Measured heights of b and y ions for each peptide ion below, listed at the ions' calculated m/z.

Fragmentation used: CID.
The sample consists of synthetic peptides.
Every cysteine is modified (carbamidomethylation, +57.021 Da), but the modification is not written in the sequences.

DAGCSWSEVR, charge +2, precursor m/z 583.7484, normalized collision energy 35
175.119	7.11 y1
187.071	8.32 b2
244.093	7.19 b3
274.187	20.87 y2
382.190	4.39 y6 2+
403.230	18.95 y3
404.123	26.71 b4
462.206	12.60 y7 2+
490.262	100.00 y4
490.716	100.00 y8 2+
491.155	44.78 b5
526.235	21.52 y9 2+
676.341	47.31 y5
677.235	32.18 b6
763.373	99.85 y6
764.267	42.63 b7
893.309	9.75 b8
923.404	13.71 y7
980.425	31.47 y8
992.378	16.22 b9
1051.463	0.10 y9

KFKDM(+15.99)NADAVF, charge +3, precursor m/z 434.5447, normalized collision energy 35
166.086	11.56 y1
260.150	0.01 b4 2+
265.155	0.25 y2
276.171	0.27 b2
333.668	0.09 b5 2+
336.192	0.07 y3
390.689	0.04 b6 2+
404.266	0.15 b3
426.208	0.29 b7 2+
451.219	0.01 y4
483.721	0.14 b8 2+
513.732	0.02 y9 2+
519.240	2.19 b9 2+
519.293	2.19 b4
568.774	100.00 b10 2+
587.266	0.05 y10 2+
666.328	0.07 b5
780.371	0.05 b6
851.408	0.10 b7
966.435	0.04 b8
1037.472	0.04 b9
1136.541	0.01 b10

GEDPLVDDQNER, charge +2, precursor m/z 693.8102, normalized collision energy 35
302.098	2.25 b3
304.162	1.08 y2
388.662	0.03 y6 2+
399.151	1.38 b4
418.204	3.76 y3
438.196	0.17 y7 2+
494.738	1.35 y8 2+
512.235	8.73 b5
543.265	100.00 y9 2+
546.263	5.63 y4
600.778	36.16 y10 2+
611.304	46.48 b6
661.290	12.10 y5
665.299	2.06 y11 2+
726.330	6.60 b7
776.317	65.72 y6
841.357	3.23 b8
875.385	23.83 y7
969.416	2.62 b9
988.469	2.99 y8
1083.459	0.83 b10
1085.522	9.38 y9
1200.549	2.49 y10
1212.501	1.90 b11

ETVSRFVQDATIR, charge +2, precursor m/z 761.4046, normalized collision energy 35
231.098	0.04 b2
288.203	1.15 y2
330.166	0.45 b3
389.251	1.91 y3
410.222	0.51 b7 2+
417.198	0.76 b4
460.288	81.64 y4
474.251	0.33 b8 2+
475.259	0.31 y8 2+
553.309	1.06 y9 2+
567.283	0.50 b10 2+
573.299	4.25 b5
575.315	6.45 y5
617.807	0.99 b11 2+
646.359	3.37 y11 2+
674.349	1.73 b12 2+
696.883	38.43 y12 2+
703.373	10.25 y6
720.367	1.31 b6
802.442	9.08 y7
819.436	3.75 b7
947.495	6.21 b8
949.510	15.78 y8
1062.521	100.00 b9
1105.611	0.34 y9
1133.559	4.54 b10
1192.643	0.17 y10
1234.606	4.65 b11
1291.712	0.16 y11
1347.690	8.62 b12
1392.759	0.25 y12

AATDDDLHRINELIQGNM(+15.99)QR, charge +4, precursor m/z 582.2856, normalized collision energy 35
175.119	0.81 y1
225.610	1.01 y3 2+
244.129	0.38 b3
282.632	2.88 y4 2+
303.178	7.84 y2
311.142	7.20 y5 2+
332.490	0.06 b9 3+
359.156	1.02 b4
370.184	0.17 b10 3+
375.172	26.42 y6 2+
408.199	0.85 b11 3+
420.180	0.21 b8 2+
431.714	3.41 y7 2+
450.213	5.94 y3
451.213	3.02 b12 3+
488.256	0.53 y8 2+
488.907	10.88 b13 3+
526.602	23.66 b14 3+
542.283	1.25 y13 3+
552.777	0.42 y9 2+
554.773	1.62 b10 2+
564.256	16.33 y4
569.288	54.54 b15 3+
588.295	0.65 b16 3+
589.210	0.33 b6
611.794	0.94 b11 2+
618.320	0.32 y15 3+
621.277	54.83 y5
626.310	1.01 b17 3+
656.662	1.26 y16 3+
666.340	1.45 y11 2+
675.322	10.57 b18 3+
676.315	12.78 b12 2+
695.004	1.69 y17 3+
702.294	0.79 b7
718.008	4.66 b19 3+
728.687	17.09 y18 3+
732.857	100.00 b13 2+
744.391	0.22 y12 2+
749.336	21.58 y6
752.366	2.02 y19 3+
789.400	89.06 b14 2+
839.353	0.66 b8
853.429	16.14 b15 2+
862.420	1.45 y7
869.462	0.47 y14 2+
881.940	4.91 b16 2+
938.961	1.34 b17 2+
984.489	0.08 y16 2+
995.454	0.11 b9
1012.479	0.04 b18 2+
1108.538	0.10 b10
1218.590	0.07 y10

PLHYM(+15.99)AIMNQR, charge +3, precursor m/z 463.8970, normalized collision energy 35
152.092	0.02 y2 2+
175.119	2.47 y1
209.114	0.28 y3 2+
211.144	0.99 b2
256.137	0.91 b4 2+
274.634	8.52 y4 2+
303.178	3.02 y2
329.655	12.96 b5 2+
331.176	3.76 y5 2+
348.203	3.86 b3
365.173	31.05 b6 2+
366.695	1.73 y6 2+
417.220	28.78 y3
421.715	23.95 b7 2+
440.212	2.65 y7 2+
487.235	5.37 b8 2+
511.266	2.58 b4
521.744	6.51 y8 2+
544.257	0.90 b9 2+
548.261	100.00 y4
590.273	2.56 y9 2+
608.286	0.61 b10 2+
646.816	3.36 y10 2+
658.302	4.26 b5
661.345	9.66 y5
729.339	29.49 b6
732.382	8.00 y6
842.423	10.28 b7
879.418	0.16 y7
973.463	0.77 b8
1042.481	0.08 y8
1087.506	0.08 b9

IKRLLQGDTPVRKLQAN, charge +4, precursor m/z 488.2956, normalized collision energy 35
171.129	0.69 b4 3+
204.098	1.47 y2
208.823	0.35 b5 3+
242.186	3.24 b2
251.510	0.35 b6 3+
256.189	0.96 b4 2+
270.517	0.55 b7 3+
287.171	0.49 y5 2+
309.191	0.30 y8 3+
312.731	3.69 b5 2+
332.156	1.04 y3
342.873	0.59 y9 3+
365.222	0.87 y6 2+
374.893	2.12 b10 3+
376.761	5.15 b6 2+
398.287	4.36 b3
400.223	1.37 y11 3+
405.271	2.35 b7 2+
407.915	0.69 b11 3+
442.909	2.67 y12 3+
445.241	5.18 y4
459.949	34.23 b12 3+
462.785	21.41 b8 2+
463.283	19.01 y8 2+
502.647	2.11 b13 3+
511.371	6.65 b4
513.806	86.43 y9 2+
518.298	0.66 y14 3+
540.342	8.95 b14 3+
561.835	2.13 b10 2+
573.336	5.84 y5
599.831	19.17 y11 2+
611.369	3.36 b11 2+
613.030	100.00 y16 3+
624.456	6.31 b5
663.860	8.57 y12 2+
689.420	2.39 b12 2+
720.402	1.33 y13 2+
729.437	1.17 y6
752.514	1.20 b6
753.467	2.16 b13 2+
810.009	1.41 b14 2+
828.505	1.00 y7
854.995	0.05 y15 2+
909.557	0.86 b16 2+
924.562	2.70 b8
925.558	1.69 y8
1025.610	1.02 b9
1026.605	0.70 y9

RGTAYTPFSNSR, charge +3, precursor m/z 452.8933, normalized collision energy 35
158.092	0.11 b3 2+
175.119	1.44 y1
232.117	0.60 y4 2+
262.151	0.67 y2
275.143	0.73 b5 2+
305.651	0.14 y5 2+
315.178	0.28 b3
325.666	26.17 b6 2+
354.177	100.00 y6 2+
374.193	4.52 b7 2+
376.194	1.94 y3
386.215	1.35 b4
404.701	5.87 y7 2+
447.727	2.07 b8 2+
463.226	7.14 y4
486.233	0.20 y8 2+
491.243	2.05 b9 2+
521.751	0.32 y9 2+
548.265	0.80 b10 2+
549.278	10.29 b5
610.294	4.45 y5
650.326	41.31 b6
707.347	19.23 y6
747.378	0.10 b7
808.395	0.59 y7
894.447	0.14 b8

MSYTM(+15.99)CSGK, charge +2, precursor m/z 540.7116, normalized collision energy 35
204.134	5.29 y2
219.080	27.08 b2
226.102	1.34 y4 2+
291.166	6.95 y3
299.620	0.33 y5 2+
350.144	1.80 y6 2+
382.143	7.28 b3
431.675	99.32 y7 2+
451.197	21.33 y4
475.191	21.25 y8 2+
483.191	9.22 b4
598.232	32.98 y5
630.226	3.99 b5
699.280	71.00 y6
790.257	2.17 b6
862.343	100.00 y7
877.289	3.71 b7
934.310	5.34 b8
949.375	60.16 y8

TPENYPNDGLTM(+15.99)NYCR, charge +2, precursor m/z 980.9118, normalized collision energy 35
328.150	1.71 b3
335.150	2.24 y2
442.193	4.72 b4
498.213	2.85 y3
573.239	0.42 y9 2+
605.257	18.12 b5
612.256	6.43 y4
630.261	0.07 y10 2+
678.787	8.59 y11 2+
702.309	0.82 b6
759.291	5.94 y5
760.319	5.86 y12 2+
816.352	2.68 b7
817.340	4.17 y13 2+
860.339	18.87 y6
881.862	2.26 y14 2+
930.388	9.18 y15 2+
931.379	29.27 b8
973.423	1.95 y7
988.401	0.19 b9
1030.444	41.28 y8
1101.485	3.97 b10
1145.471	6.62 y9
1202.532	1.71 b11
1259.514	4.64 y10
1349.568	1.25 b12
1356.567	100.00 y11
1463.611	1.06 b13
1519.630	10.73 y12
1626.674	0.88 b14
1633.673	5.19 y13
1762.716	1.67 y14
1786.705	0.83 b15

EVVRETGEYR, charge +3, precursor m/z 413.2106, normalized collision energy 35
169.595	0.11 y2 2+
234.116	1.21 y3 2+
242.648	0.01 b4 2+
262.627	3.23 y4 2+
307.169	0.01 b5 2+
328.187	0.26 b3
357.693	0.81 b6 2+
377.672	2.09 y6 2+
450.725	0.85 b8 2+
455.723	69.34 y7 2+
467.225	20.08 y3
484.288	0.48 b4
524.246	100.00 y4
532.256	0.13 b9 2+
613.330	0.12 b5
625.294	4.95 y5
714.378	0.03 b6
754.337	1.50 y6
771.400	0.02 b7
900.442	0.01 b8

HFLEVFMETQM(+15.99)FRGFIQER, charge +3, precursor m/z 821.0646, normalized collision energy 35
273.156	0.66 y4 2+
285.135	40.09 b2
304.162	1.75 y2
346.690	4.65 y5 2+
375.201	7.12 y6 2+
387.203	6.20 b6 2+
398.219	13.18 b3
432.220	5.41 y3
452.723	3.04 b7 2+
453.251	6.05 y7 2+
517.244	6.94 b8 2+
527.261	16.32 b4
545.304	13.79 y4
567.768	5.16 b9 2+
600.303	6.33 y9 2+
626.330	32.91 b5
664.332	10.21 y10 2+
692.373	21.52 y5
705.315	9.46 b11 2+
714.856	19.54 y11 2+
749.394	13.82 y6
773.398	33.20 b6
778.849	45.48 b12 2+
779.378	14.21 y12 2+
844.898	14.65 y13 2+
856.900	7.78 b13 2+
885.411	9.20 b14 2+
904.439	7.03 b7
905.495	5.84 y7
918.432	69.14 y14 2+
958.945	18.95 b15 2+
967.966	44.21 y15 2+
1015.487	12.03 b16 2+
1032.488	100.00 y16 2+
1033.481	30.35 b8
1052.564	7.56 y8
1079.516	13.68 b17 2+
1134.529	6.34 b9
1144.037	11.63 b18 2+
1162.564	83.74 y18 2+
1199.599	4.95 y9
1327.658	9.99 y10
1409.623	5.01 b11
1428.705	3.08 y11
1557.748	0.66 y12
1712.792	0.62 b13

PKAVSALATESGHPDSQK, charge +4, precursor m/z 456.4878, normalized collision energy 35
147.113	0.62 y1
181.605	0.67 y3 2+
198.634	0.27 b4 2+
226.155	4.46 b2
239.119	0.21 y4 2+
242.150	0.93 b5 2+
275.171	0.37 y2
277.668	4.97 b6 2+
287.645	17.47 y5 2+
297.192	2.81 b3
334.211	27.08 b7 2+
356.175	6.70 y6 2+
362.500	23.62 y10 3+
369.729	9.33 b8 2+
384.685	8.86 y7 2+
386.179	14.88 y11 3+
396.261	3.60 b4
417.223	1.04 b13 3+
420.253	6.26 b9 2+
423.874	15.09 y12 3+
428.201	23.12 y8 2+
447.553	55.96 y13 3+
476.564	1.91 y14 3+
483.293	9.12 b5
484.774	7.94 b10 2+
487.916	1.26 b15 3+
492.723	18.40 y9 2+
509.586	2.55 y15 3+
528.290	5.07 b11 2+
533.265	2.52 y16 3+
543.247	100.00 y10 2+
554.330	16.88 b6
559.613	3.41 b17 3+
574.283	6.88 y5
578.765	54.15 y11 2+
625.330	13.39 b13 2+
635.307	9.18 y12 2+
667.414	13.51 b7
670.826	1.13 y13 2+
711.342	0.72 y6
731.370	0.07 b15 2+
738.451	5.51 b8
768.363	0.92 y7
774.886	0.14 b16 2+
799.394	0.14 y16 2+
839.499	0.34 b9
855.396	1.12 y8
984.438	0.08 y9

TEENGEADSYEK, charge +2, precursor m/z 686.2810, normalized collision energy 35
231.098	28.88 b2
276.155	5.06 y2
360.140	12.83 b3
421.182	0.80 y7 2+
439.219	10.30 y3
449.693	0.63 y8 2+
474.183	9.74 b4
506.715	0.68 y9 2+
526.251	32.23 y4
531.205	4.25 b5
571.236	14.59 y10 2+
635.757	4.25 y11 2+
641.278	34.64 y5
660.247	14.49 b6
712.315	66.55 y6
731.284	4.42 b7
841.357	20.30 y7
846.311	12.52 b8
898.379	55.86 y8
933.343	2.93 b9
1012.422	58.11 y9
1096.406	3.47 b10
1141.464	100.00 y10
1225.449	8.50 b11
1270.507	0.81 y11